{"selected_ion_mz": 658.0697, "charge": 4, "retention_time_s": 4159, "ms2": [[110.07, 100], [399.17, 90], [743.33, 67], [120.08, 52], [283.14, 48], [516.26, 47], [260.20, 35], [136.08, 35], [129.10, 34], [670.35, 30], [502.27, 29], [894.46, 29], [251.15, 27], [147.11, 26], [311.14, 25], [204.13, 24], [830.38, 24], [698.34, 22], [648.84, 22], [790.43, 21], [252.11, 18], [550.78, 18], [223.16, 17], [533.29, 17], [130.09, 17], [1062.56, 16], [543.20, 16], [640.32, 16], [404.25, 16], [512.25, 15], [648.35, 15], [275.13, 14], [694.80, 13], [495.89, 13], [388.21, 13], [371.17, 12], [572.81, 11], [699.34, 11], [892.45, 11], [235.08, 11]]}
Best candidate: FYIHHPVHLPSDQDIC(+57.02)HESLGK (99%)
Elemental formula: C118H173N33O34S
Precursor mass error: -1.8 ppm
Matched intensity: 68%
Cleavages seen: 12 of 21
Observed mass: 2628.250 Da
Residues whose order the peaks leave open: F1-Y2, I3-H5, P6-V7, S11-I15, S19-L20
Interpreted peaks: Imm-H 110.07, Imm-F 120.08, y1-H2O 129.10, y1-NH3 130.09, Imm-Y 136.08, y1 147.11, y2 204.13, int. IH-CO 223.16, int. IH 251.15, int. HH 275.13, a2 283.14, b2 311.14, int. IHH 388.21, y4 404.25, y13³⁺ 495.89, b8²⁺ 516.26, y5 533.29, int. PSDQD 543.20, b9²⁺ 572.81, y6 670.35, y12²⁺ 694.80, b5 698.34, y13²⁺ 743.33, y7 830.38, b7 894.46

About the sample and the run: Sample source (organism): Homo sapiens. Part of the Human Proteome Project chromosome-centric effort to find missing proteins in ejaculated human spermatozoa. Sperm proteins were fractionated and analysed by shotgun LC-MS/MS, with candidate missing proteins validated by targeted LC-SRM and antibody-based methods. Experimental condition: material: ejaculated spermatozoa. The sample was digested using trypsin. Precursors were fragmented using HCD.